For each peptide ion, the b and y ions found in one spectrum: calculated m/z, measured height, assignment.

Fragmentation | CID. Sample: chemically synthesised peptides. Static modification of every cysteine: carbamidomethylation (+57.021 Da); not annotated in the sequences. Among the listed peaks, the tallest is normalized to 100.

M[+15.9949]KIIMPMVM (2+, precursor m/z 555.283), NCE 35
249.13 <9.47> "y2", 251.66 <2.39> "b4 2+", 276.14 <62.35> "b2", 380.17 <5.29> "y3", 389.22 <1.75> "b3",
431.22 <1.16> "b7 2+", 477.22 <51.32> "y4", 480.76 <100.00> "b8 2+", 481.77 <8.11> "y8 2+", 502.31 <24.12> "b4",
608.26 <10.46> "y5", 633.35 <21.06> "b5", 721.34 <2.03> "y6", 861.44 <11.13> "b7", 960.51 <15.69> "b8",
962.52 <7.10> "y8"

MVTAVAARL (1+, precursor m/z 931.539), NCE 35
288.20 <1.24> "y2", 332.16 <4.21> "b3", 359.24 <6.34> "y3", 403.20 <20.12> "b4", 430.28 <5.00> "y4",
502.27 <13.90> "b5", 529.35 <3.41> "y5", 573.31 <21.81> "b6", 600.38 <13.46> "y6", 644.34 <17.53> "b7",
701.43 <9.33> "y7", 800.44 <100.00> "b8", 800.50 <100.00> "y8"

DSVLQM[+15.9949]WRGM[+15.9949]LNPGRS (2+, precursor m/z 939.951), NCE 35
302.13 <0.21> "b3", 319.17 <0.20> "y3", 415.22 <0.40> "b4", 416.23 <2.43> "y4", 424.21 <0.21> "y8 2+",
502.26 <0.31> "y9 2+", 516.75 <0.08> "b8 2+", 530.27 <1.09> "y5", 543.28 <0.42> "b5", 545.26 <0.46> "b9 2+",
595.30 <0.55> "y10 2+", 643.35 <0.76> "y6", 668.82 <0.34> "y11 2+", 675.32 <0.26> "b11 2+", 690.31 <0.42> "b6",
732.34 <0.40> "b12 2+", 732.85 <0.40> "y12 2+", 789.39 <1.08> "y13 2+", 790.39 <0.72> "y7", 809.38 <1.53> "b14 2+",
838.92 <3.51> "y14 2+", 847.41 <3.00> "y8", 876.39 <100.00> "b7", 882.44 <25.39> "y15 2+", 887.43 <9.85> "b15 2+",
1003.51 <0.36> "y9", 1032.49 <0.90> "b8", 1089.51 <1.06> "b9", 1189.59 <0.28> "y10", 1236.55 <0.52> "b10",
1336.62 <0.85> "y11", 1349.63 <0.39> "b11", 1463.68 <1.35> "b12", 1464.68 <1.07> "y12", 1560.73 <0.03> "b13",
1617.75 <0.11> "b14", 1676.84 <0.04> "y14"

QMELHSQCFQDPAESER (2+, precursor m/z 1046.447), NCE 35
304.16 <0.17> "y2", 389.15 <0.37> "b3", 391.19 <5.04> "y3", 466.21 <0.05> "y8 2+", 502.23 <0.54> "b4",
520.24 <1.81> "y4", 539.74 <0.21> "y9 2+", 591.27 <0.52> "y5", 639.29 <1.84> "b5", 645.27 <0.05> "b10 2+",
688.33 <100.00> "y6", 702.79 <0.06> "b11 2+", 726.32 <1.19> "b6", 727.30 <0.66> "y12 2+", 751.31 <0.09> "b12 2+",
786.83 <1.24> "b13 2+", 795.83 <11.41> "y13 2+", 803.35 <8.62> "y7", 851.35 <0.14> "b14 2+", 852.38 <9.09> "y14 2+",
854.38 <1.46> "b7", 916.90 <4.18> "y15 2+", 931.41 <3.48> "y8", 959.39 <0.26> "b16 2+", 982.42 <2.89> "y16 2+",
1014.41 <1.72> "b8", 1078.48 <4.58> "y9", 1161.48 <1.18> "b9", 1238.51 <6.73> "y10", 1289.54 <1.54> "b10",
1366.57 <3.82> "y11", 1404.57 <15.15> "b11", 1453.60 <15.19> "y12", 1501.62 <0.10> "b12", 1572.66 <0.65> "b13",
1590.66 <3.36> "y13", 1701.70 <0.97> "b14", 1703.74 <1.51> "y14", 1788.73 <0.09> "b15", 1832.79 <0.15> "y15",
1917.77 <0.59> "b16"

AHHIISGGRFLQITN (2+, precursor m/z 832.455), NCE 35
234.11 <0.39> "y2", 346.16 <11.92> "b3", 347.19 <3.06> "y3", 387.21 <0.28> "b8 2+", 446.26 <0.21> "y7 2+",
459.25 <15.22> "b4", 465.26 <0.46> "b9 2+", 475.25 <5.92> "y4", 503.28 <0.31> "y9 2+", 538.79 <1.26> "b10 2+",
572.33 <16.16> "b5", 588.34 <2.19> "y5", 595.33 <3.20> "b11 2+", 603.34 <3.73> "y11 2+", 659.36 <93.80> "b6",
659.88 <93.80> "y12 2+", 715.90 <100.00> "b13 2+", 716.38 <100.00> "b7", 728.41 <56.84> "y13 2+", 735.40 <3.17> "y6",
766.43 <79.69> "b14 2+", 773.41 <2.85> "b8", 796.94 <6.30> "y14 2+", 891.50 <2.14> "y7", 929.51 <9.14> "b9",
948.53 <4.61> "y8", 1005.55 <16.20> "y9", 1076.57 <7.43> "b10", 1092.58 <31.79> "y10", 1189.66 <26.56> "b11",
1205.66 <37.92> "y11", 1317.72 <10.31> "b12", 1318.75 <19.68> "y12", 1430.80 <4.00> "b13", 1455.81 <9.43> "y13",
1531.85 <0.15> "b14"

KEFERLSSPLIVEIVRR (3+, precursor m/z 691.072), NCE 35
258.14 <1.45> "b2", 272.19 <13.72> "y4 2+", 331.22 <1.70> "y2", 336.71 <3.86> "y5 2+", 386.25 <5.93> "y6 2+",
402.22 <5.13> "b6 2+", 405.21 <2.53> "b3", 430.29 <4.43> "y3", 442.79 <3.74> "y7 2+", 489.26 <3.03> "b8 2+",
499.33 <4.86> "y8 2+", 534.26 <4.43> "b4", 537.78 <11.96> "b9 2+", 543.37 <10.46> "y4", 547.86 <6.49> "y9 2+",
591.37 <6.71> "y10 2+", 594.32 <32.86> "b10 2+", 634.89 <15.59> "y11 2+", 650.87 <21.94> "b11 2+", 672.42 <56.40> "y5",
700.40 <8.19> "b12 2+", 764.92 <21.95> "b13 2+", 769.48 <21.03> "y13 2+", 771.48 <20.19> "y6", 803.44 <3.75> "b6",
821.46 <8.68> "b14 2+", 871.00 <5.32> "b15 2+", 884.57 <8.64> "y7", 890.47 <7.29> "b7", 907.54 <9.42> "y15 2+",
949.05 <100.00> "b16 2+", 977.51 <9.13> "b8", 997.65 <2.25> "y8", 1074.56 <0.82> "b9", 1094.70 <1.66> "y9",
1181.74 <1.73> "y10", 1187.64 <9.77> "b10", 1268.77 <0.39> "y11", 1300.73 <4.51> "b11", 1381.85 <0.10> "y12",
1399.79 <0.65> "b12", 1528.84 <2.83> "b13", 1641.92 <1.33> "b14", 1740.99 <0.26> "b15"

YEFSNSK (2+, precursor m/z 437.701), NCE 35
147.11 <1.31> "y1", 218.11 <0.15> "y4 2+", 234.14 <3.17> "y2", 291.65 <0.33> "y5 2+", 293.11 <49.41> "b2",
348.19 <1.10> "y3", 356.17 <0.45> "y6 2+", 527.21 <0.58> "b4", 582.29 <100.00> "y5", 641.26 <0.81> "b5",
711.33 <6.65> "y6", 728.29 <0.73> "b6"

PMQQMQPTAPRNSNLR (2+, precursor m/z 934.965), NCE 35
288.20 <10.52> "y2", 357.16 <54.49> "b3", 402.25 <9.25> "y3", 464.26 <3.11> "y8 2+", 485.22 <70.41> "b4",
489.28 <22.83> "y4", 514.78 <0.61> "y9 2+", 563.31 <20.74> "y10 2+", 603.32 <40.11> "y5", 616.26 <73.24> "b5",
627.34 <24.21> "y11 2+", 690.83 <7.03> "b12 2+", 692.86 <29.22> "y12 2+", 734.35 <12.62> "b13 2+", 744.32 <100.00> "b6",
756.89 <41.77> "y13 2+", 759.42 <2.66> "y6", 791.37 <10.91> "b14 2+", 820.92 <32.18> "y14 2+", 841.37 <31.88> "b7",
847.91 <12.11> "b15 2+", 856.47 <72.41> "y7", 886.44 <67.58> "y15 2+", 942.42 <4.55> "b8", 1013.45 <30.49> "b9",
1028.56 <3.83> "y9", 1110.51 <14.55> "b10", 1125.61 <83.79> "y10", 1253.67 <15.87> "y11", 1266.61 <40.09> "b11",
1380.65 <34.79> "b12", 1384.71 <7.57> "y12", 1467.68 <13.35> "b13", 1512.77 <2.68> "y13", 1581.73 <28.08> "b14",
1640.83 <0.75> "y14", 1694.81 <81.79> "b15"

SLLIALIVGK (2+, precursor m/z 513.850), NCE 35
147.11 <0.70> "y1", 201.12 <35.67> "b2", 204.13 <12.73> "y2", 265.19 <1.49> "y5 2+", 303.20 <22.20> "y3",
314.21 <40.50> "b3", 357.25 <8.05> "y7 2+", 413.79 <32.64> "y8 2+", 416.29 <26.29> "y4", 427.29 <50.63> "b4",
470.33 <36.43> "y9 2+", 498.33 <49.05> "b5", 529.37 <23.95> "y5", 600.41 <69.73> "y6", 611.41 <22.63> "b6",
713.49 <78.47> "y7", 724.50 <17.79> "b7", 823.57 <23.97> "b8", 826.58 <100.00> "y8", 880.59 <13.18> "b9"

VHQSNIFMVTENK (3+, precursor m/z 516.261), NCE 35
147.11 <0.85> "y1", 183.10 <5.87> "b3 2+", 195.60 <0.49> "y3 2+", 237.13 <2.12> "b2", 246.13 <2.02> "y4 2+",
261.16 <9.96> "y2", 295.66 <11.78> "y5 2+", 340.18 <16.63> "b6 2+", 361.18 <19.46> "y6 2+", 365.19 <5.67> "b3",
390.20 <18.51> "y3", 413.71 <100.00> "b7 2+", 434.72 <39.97> "y7 2+", 452.23 <13.22> "b4", 479.23 <60.99> "b8 2+",
491.25 <45.92> "y4", 491.26 <45.92> "y8 2+", 528.77 <33.94> "b9 2+", 566.27 <12.43> "b5", 579.29 <34.69> "b10 2+",
590.31 <51.03> "y5", 643.81 <19.43> "b11 2+", 655.82 <14.51> "y11 2+", 679.35 <38.82> "b6", 700.84 <10.21> "b12 2+",
721.35 <59.47> "y6", 724.35 <4.00> "y12 2+", 826.42 <21.01> "b7", 868.42 <17.48> "y7", 957.46 <8.84> "b8",
1056.53 <0.46> "b9", 1095.55 <0.21> "y9", 1157.58 <0.29> "b10"

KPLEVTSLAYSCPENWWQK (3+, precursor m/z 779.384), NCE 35
226.15 <0.37> "b2", 231.13 <0.09> "y3 2+", 275.17 <4.38> "y2", 284.18 <0.61> "b5 2+", 324.17 <0.25> "y4 2+",
339.24 <0.64> "b3", 381.19 <0.26> "y5 2+", 434.76 <1.45> "b8 2+", 461.25 <23.19> "y3", 468.28 <2.80> "b4",
470.28 <3.13> "b9 2+", 494.24 <50.15> "y7 2+", 551.81 <9.86> "b10 2+", 567.35 <2.85> "b5", 574.25 <23.84> "y8 2+",
595.33 <10.85> "b11 2+", 617.77 <18.70> "y9 2+", 647.33 <13.24> "y4", 668.40 <2.49> "b6", 675.34 <39.16> "b12 2+",
699.30 <17.22> "y10 2+", 723.87 <4.95> "b13 2+", 734.82 <7.41> "y11 2+", 755.43 <3.60> "b7", 761.37 <21.72> "y5",
788.39 <1.46> "b14 2+", 791.36 <1.00> "y12 2+", 845.41 <18.99> "b15 2+", 868.51 <5.21> "b8", 885.40 <0.99> "y14 2+",
890.42 <2.18> "y6", 934.94 <1.22> "y15 2+", 938.45 <32.23> "b16 2+", 939.55 <27.44> "b9", 987.47 <100.00> "y7",
1056.00 <1.21> "y17 2+", 1102.61 <12.92> "b10", 1104.53 <3.98> "y18 2+", 1147.50 <18.03> "y8", 1189.65 <9.86> "b11",
1234.53 <10.91> "y9", 1349.68 <15.39> "b12", 1397.59 <1.80> "y10", 1468.63 <1.07> "y11", 1689.82 <0.05> "b15"